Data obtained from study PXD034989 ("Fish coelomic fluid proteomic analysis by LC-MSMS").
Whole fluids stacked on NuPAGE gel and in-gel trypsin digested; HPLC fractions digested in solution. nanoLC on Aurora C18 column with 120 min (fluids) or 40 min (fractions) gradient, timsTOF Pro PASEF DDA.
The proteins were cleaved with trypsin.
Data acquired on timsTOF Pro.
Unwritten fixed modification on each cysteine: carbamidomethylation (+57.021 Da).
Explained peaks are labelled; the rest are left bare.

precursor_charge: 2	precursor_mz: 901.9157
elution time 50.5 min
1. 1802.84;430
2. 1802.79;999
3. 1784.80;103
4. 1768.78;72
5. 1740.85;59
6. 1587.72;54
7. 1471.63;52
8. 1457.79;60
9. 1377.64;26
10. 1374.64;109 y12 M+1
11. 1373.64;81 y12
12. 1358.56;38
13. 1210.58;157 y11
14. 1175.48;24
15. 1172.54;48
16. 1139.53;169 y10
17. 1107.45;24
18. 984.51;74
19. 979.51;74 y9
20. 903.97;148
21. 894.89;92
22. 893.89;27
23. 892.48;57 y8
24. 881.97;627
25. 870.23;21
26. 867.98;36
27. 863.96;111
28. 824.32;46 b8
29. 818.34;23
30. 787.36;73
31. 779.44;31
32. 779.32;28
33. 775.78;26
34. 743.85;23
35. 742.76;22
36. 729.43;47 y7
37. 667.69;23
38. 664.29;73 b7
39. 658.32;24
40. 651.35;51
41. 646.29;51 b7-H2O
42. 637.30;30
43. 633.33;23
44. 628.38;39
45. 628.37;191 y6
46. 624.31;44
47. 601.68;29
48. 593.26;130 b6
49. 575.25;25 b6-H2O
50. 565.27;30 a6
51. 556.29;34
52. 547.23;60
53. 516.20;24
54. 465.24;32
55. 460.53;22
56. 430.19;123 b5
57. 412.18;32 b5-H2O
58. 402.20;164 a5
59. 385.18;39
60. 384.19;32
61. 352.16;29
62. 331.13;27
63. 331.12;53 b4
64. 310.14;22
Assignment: TGDGVYACSYTPVDAVK
Confidence in the match: confident, 99%
Modifications: only the fixed ones; Theoretical neutral mass: 1801.8193 Da; Matched intensity: 29%; Cleavages seen: 8 of 16